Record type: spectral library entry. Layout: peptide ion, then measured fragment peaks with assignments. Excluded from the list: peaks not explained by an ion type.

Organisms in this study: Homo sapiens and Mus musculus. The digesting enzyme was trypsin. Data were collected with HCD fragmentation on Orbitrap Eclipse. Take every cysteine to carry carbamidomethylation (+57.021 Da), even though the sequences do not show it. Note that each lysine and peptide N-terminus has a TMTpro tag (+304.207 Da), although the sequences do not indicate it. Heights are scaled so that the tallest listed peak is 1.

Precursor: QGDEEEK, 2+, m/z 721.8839
305.21 -> 0.64 tag ion
405.28 -> 0.38 a1
433.27 -> 0.87 b1
451.32 -> 0.72 y1
490.29 -> 0.18 b2
562.35 -> 0.09 y2-H2O
580.36 -> 0.42 y2
605.32 -> 1.00 b3
691.40 -> 0.08 y3-H2O
706.37 -> 0.19 a4
709.41 -> 0.27 y3
734.36 -> 0.38 b4
820.44 -> 0.12 y4-H2O
835.41 -> 0.21 a5
838.45 -> 0.41 y4
863.41 -> 0.53 b5
953.48 -> 0.14 y5
964.45 -> 0.18 a6
992.45 -> 0.43 b6
1010.49 -> 0.45 y6
Estimated probability: 0.99

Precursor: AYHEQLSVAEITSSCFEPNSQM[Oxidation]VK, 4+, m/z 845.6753
120.08 -> 0.28 imm. F
305.21 -> 0.17 tag ion
338.69 -> 0.42 b3^2+
376.25 -> 0.29 b1
403.21 -> 0.41 b4^2+
451.32 -> 0.73 y1
467.24 -> 1.00 b5^2+
511.32 -> 0.08 a2
523.78 -> 0.30 b6^2+
539.31 -> 0.63 b2
550.39 -> 0.38 y2
558.29 -> 0.55 b7-H2O^2+
567.30 -> 0.33 b7^2+
607.83 -> 0.18 b8-H2O^2+
633.43 -> 0.12 y3-CH4SO
648.38 -> 0.12 a3
652.35 -> 0.21 b9^2+
652.85 -> 0.23 b9^2+ isotope
676.37 -> 0.26 b3
697.42 -> 0.07 y3
716.87 -> 0.17 b10^2+
805.42 -> 0.29 b4
933.47 -> 0.08 b5
Estimated probability: 0.99